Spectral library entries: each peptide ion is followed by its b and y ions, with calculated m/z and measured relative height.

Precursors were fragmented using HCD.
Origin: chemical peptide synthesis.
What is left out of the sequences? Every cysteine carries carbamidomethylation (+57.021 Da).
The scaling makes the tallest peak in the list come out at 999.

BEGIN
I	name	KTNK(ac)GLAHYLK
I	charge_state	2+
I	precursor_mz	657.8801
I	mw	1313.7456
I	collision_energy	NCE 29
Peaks
    [147.113, 450] y1
    [230.150, 60] b2
    [260.197, 440] y2
    [344.193, 40] b3
    [423.260, 330] y3
    [446.754, 999] b8 2+
    [528.285, 869] b9 2+
    [543.309, 60] y9 2+
    [560.319, 190] y4
    [584.827, 460] b10 2+
    [593.833, 260] y10 2+
    [631.356, 190] y5
    [684.404, 50] b6
    [744.440, 60] y6
    [755.441, 250] b7
    [801.462, 290] y7
    [892.500, 320] b8
    [971.567, 110] y8
    [1055.563, 310] b9
    [1085.610, 270] y9
    [1168.647, 160] b10
    [1186.658, 320] y10
END

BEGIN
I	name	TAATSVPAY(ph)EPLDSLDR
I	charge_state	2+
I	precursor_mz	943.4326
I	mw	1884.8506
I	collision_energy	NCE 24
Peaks
    [173.092, 20] b2
    [175.119, 20] y1
    [244.129, 20] b3
    [345.177, 30] b4
    [432.209, 40] b5
    [490.262, 40] y4
    [531.277, 110] b6
    [594.253, 30] y9 2+
    [678.298, 220] y11 2+
    [727.832, 40] y12 2+
    [815.426, 50] y7
    [821.872, 20] y14 2+
    [944.468, 20] y8
    [1258.535, 20] y10
    [1355.588, 999] y11
    [1454.656, 30] y12
    [1541.688, 20] y13
END

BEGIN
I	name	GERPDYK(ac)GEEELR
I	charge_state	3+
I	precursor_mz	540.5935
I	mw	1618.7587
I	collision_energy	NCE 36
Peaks
    [175.119, 190] y1
    [187.071, 80] b2
    [288.203, 699] y2
    [343.172, 160] b3
    [417.246, 110] y3
    [444.714, 40] b7 2+
    [451.733, 20] y7 2+
    [473.225, 20] b8 2+
    [546.288, 280] y4
    [555.252, 480] b5
    [675.331, 130] y5
    [718.315, 130] b6
    [732.352, 999] y6
    [888.421, 50] b7
    [902.458, 60] y7
    [945.442, 40] b8
    [1074.485, 10] b9
END

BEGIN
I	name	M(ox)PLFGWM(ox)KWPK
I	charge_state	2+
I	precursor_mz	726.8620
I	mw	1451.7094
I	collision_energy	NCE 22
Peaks
    [147.113, 103] y1
    [244.166, 999] y2
    [245.095, 247] b2
    [358.180, 412] b3
    [430.245, 268] y3
    [505.248, 247] b4
    [604.818, 463] y9 2+
    [653.344, 299] y10 2+
    [948.476, 402] y7
    [1023.479, 124] b8
    [1095.544, 546] y8
    [1209.558, 587] b9
    [1305.681, 155] y10
END

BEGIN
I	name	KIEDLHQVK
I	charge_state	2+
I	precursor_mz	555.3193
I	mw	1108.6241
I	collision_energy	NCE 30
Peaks
    [147.113, 247] y1
    [242.186, 165] b2
    [246.181, 165] y2
    [371.229, 59] b3
    [374.240, 129] y3
    [432.732, 529] b7 2+
    [482.267, 165] b8 2+
    [486.256, 94] b4
    [491.272, 94] y8 2+
    [511.299, 165] y4
    [599.340, 82] b5
    [624.383, 235] y5
    [736.399, 282] b6
    [739.410, 212] y6
    [864.457, 129] b7
    [868.452, 999] y7
    [963.526, 188] b8
    [981.536, 611] y8
END

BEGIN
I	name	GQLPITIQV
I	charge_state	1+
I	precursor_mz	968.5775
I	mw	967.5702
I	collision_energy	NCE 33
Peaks
    [186.087, 999] b2
    [246.145, 450] y2
    [299.171, 789] b3
    [359.229, 110] y3
    [396.224, 330] b4
    [460.277, 60] y4
    [509.308, 110] b5
    [610.356, 430] b6
    [670.413, 529] y6
    [723.440, 180] b7
    [783.497, 60] y7
END

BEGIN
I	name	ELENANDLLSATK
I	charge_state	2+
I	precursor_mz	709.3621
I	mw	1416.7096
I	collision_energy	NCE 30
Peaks
    [147.113, 340] y1
    [243.134, 500] b2
    [248.160, 370] y2
    [319.198, 220] y3
    [372.177, 110] b3
    [406.230, 999] y4
    [519.314, 420] y5
    [557.257, 100] b5
    [632.398, 270] y6
    [747.425, 470] y7
    [861.468, 869] y8
    [932.505, 719] y9
    [1046.548, 789] y10
    [1175.590, 500] y11
END

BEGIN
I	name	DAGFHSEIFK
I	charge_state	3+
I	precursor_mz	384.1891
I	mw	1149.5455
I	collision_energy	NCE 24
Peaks
    [147.113, 210] y1
    [187.071, 230] b2
    [294.181, 220] y2
    [380.703, 609] y6 2+
    [407.265, 80] y3
    [454.237, 200] y7 2+
    [482.748, 999] y8 2+
    [518.267, 190] y9 2+
    [536.308, 60] y4
    [623.340, 270] y5
    [760.399, 160] y6
END